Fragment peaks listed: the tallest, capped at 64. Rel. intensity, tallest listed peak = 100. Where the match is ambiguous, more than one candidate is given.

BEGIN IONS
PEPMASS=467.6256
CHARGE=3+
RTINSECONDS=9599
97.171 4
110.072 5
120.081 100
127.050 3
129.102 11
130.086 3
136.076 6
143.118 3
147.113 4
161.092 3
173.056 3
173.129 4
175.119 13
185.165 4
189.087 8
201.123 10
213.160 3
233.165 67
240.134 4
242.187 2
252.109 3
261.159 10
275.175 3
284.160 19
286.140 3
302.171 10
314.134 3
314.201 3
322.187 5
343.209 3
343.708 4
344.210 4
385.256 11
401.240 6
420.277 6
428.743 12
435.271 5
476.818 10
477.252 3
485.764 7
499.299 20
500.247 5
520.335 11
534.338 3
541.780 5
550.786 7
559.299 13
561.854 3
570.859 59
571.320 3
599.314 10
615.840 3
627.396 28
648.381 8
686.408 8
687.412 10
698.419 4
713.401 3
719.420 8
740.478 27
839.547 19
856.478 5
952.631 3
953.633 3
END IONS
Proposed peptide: FITSIVLKNPLR
Estimated probability: 99%
Formula: C66H113N17O16
Theoretical neutral mass: 1399.8551 Da
Mass error: -0.1 ppm
Share of listed intensity explained: 71%
Bond coverage: 9 of 11
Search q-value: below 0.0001
Organism: Drosophila melanogaster
Neutral mass: 1399.855 Da
Order taken from the database: F1-I2, P10-L11
Marked peaks: 120.08 = imm F, 161.09 = int(TS-CO), 173.13 = int(SI-CO), 175.12 = y1, 185.17 = int(IV-CO), 189.09 = int(TS), 201.12 = int(SI), 213.16 = int(IV), 233.17 = a2, 242.19 = int(LK), 261.16 = b2, 284.16 = int(ITS-H2O), 302.17 = int(ITS), 314.20 = y5²⁺, 385.26 = y3, 401.24 = int(TSIV), 420.28 = y7²⁺, 476.82 = y8²⁺, 499.30 = y4, 520.34 = y9²⁺, 561.85 = y10-H2O²⁺, 570.86 = y10²⁺, 627.40 = y5, 740.48 = y6, 839.55 = y7, 952.63 = y8, 953.63 = y8 M+1
Further peaks fit a co-eluting peptide: DGLFNHANVLFR, 3+, precursor 468.25. Ions: 173.06 = b2, 286.14 = b3, 322.19 = y2, 435.27 = y3, 534.34 = y4, 648.38 = y5, 719.42 = y6, 856.48 = y7

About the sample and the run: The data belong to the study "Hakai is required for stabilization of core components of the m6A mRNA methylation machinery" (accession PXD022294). The biological source of the sample is Drosophila melanogaster. Experimental condition: strain: S2R+; material: cells; genotype: control knockdown (lacZ dsRNA). The protease used was trypsin. Instrument: Q Exactive Plus (fragmentation by HCD).